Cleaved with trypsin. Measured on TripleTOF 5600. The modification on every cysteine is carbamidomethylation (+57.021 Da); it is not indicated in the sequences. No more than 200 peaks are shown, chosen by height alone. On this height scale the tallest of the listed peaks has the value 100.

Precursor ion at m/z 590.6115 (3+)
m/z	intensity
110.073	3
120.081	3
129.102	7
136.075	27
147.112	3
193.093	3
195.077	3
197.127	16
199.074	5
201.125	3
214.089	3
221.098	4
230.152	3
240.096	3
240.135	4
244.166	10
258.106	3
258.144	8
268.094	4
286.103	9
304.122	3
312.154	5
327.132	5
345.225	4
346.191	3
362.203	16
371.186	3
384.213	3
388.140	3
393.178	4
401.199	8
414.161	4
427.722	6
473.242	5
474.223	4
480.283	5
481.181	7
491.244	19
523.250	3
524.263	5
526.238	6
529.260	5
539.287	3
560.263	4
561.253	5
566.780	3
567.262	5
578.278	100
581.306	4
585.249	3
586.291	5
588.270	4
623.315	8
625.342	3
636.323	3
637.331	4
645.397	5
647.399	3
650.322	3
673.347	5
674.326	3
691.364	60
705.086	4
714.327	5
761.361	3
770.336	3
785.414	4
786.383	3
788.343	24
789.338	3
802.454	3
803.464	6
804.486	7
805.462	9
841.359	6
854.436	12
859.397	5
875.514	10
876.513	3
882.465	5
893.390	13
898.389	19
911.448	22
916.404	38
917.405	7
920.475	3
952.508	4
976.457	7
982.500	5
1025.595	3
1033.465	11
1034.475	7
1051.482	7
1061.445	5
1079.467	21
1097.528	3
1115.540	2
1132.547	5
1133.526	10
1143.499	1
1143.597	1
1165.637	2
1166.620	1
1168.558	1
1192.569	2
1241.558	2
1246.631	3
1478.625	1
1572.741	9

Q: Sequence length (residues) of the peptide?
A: 17 amino acid residues.

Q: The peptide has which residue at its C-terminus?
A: It is lysine (K).

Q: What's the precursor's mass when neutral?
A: Evaluating 3 × (m/z − 1.00728) gives 1768.813 Da.

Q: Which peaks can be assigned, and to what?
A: y1 (147.11), y3 (362.20), y4 (491.24), y5 (578.28), y6 (691.36), y6^2 (346.19), y7 (854.44), y7^2 (427.72), y8 (911.45), y9 (982.50), y10 (1097.53), y12 (1241.56), b4 (401.20), b5 (529.26), b6 (586.29), b8 (788.34), b9 (859.40), b10 (916.40), b11 (1079.47), b12 (1192.57), y1-H2O (129.10), y2-NH3 (258.14), y4-H2O (473.24), y4-NH3 (474.22), y5-H2O (560.26), y5-NH3 (561.25), y6-H2O (673.35), y6-NH3 (674.33), b8-H2O (770.34), b9-H2O (841.36), b10-H2O (898.39), b11-H2O (1061.45), b15-NH3 (1478.63), a3 (244.17), internal-LS (201.13), imm Y (136.08), b10 iso1 (917.41)

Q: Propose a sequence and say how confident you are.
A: TGIEQGSDAGYLSESQK
Assignment confidence: 99%
Other contenders: none